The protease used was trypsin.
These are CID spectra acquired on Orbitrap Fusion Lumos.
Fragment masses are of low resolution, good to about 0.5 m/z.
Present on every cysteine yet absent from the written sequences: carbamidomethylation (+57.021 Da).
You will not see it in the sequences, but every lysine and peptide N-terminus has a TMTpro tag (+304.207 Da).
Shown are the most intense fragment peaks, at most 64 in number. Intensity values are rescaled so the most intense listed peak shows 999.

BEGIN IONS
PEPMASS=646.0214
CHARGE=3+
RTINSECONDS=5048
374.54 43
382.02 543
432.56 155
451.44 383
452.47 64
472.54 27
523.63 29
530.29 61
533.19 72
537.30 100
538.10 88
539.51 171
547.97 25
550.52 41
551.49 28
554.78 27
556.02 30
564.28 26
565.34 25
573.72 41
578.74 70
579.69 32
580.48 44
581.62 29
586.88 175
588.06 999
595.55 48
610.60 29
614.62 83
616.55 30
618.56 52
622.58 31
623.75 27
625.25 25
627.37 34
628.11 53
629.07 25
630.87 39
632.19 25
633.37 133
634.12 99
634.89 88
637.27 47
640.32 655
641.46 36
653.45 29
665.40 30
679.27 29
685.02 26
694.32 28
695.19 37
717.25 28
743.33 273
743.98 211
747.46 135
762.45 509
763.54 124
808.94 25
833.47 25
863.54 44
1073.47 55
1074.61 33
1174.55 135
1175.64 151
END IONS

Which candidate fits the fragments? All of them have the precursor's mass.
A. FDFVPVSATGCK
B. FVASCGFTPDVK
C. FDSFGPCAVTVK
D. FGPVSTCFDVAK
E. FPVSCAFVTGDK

FVASCGFTPDVK, choice B.

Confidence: 0.99
Matched peaks:
382.02 → y4^2+
432.56 → y5^2+
451.44 → y1
452.47 → y1 isotope
537.30 → b7^2+
550.52 → y2
588.06 → b8^2+
614.62 → y8^2+
640.32 → parent-18^3+
665.40 → y3
743.33 → b11^2+ or y11^2+
762.45 → y4
763.54 → y4 isotope
863.54 → y5
1073.47 → b7
1074.61 → b7 isotope
1174.55 → b8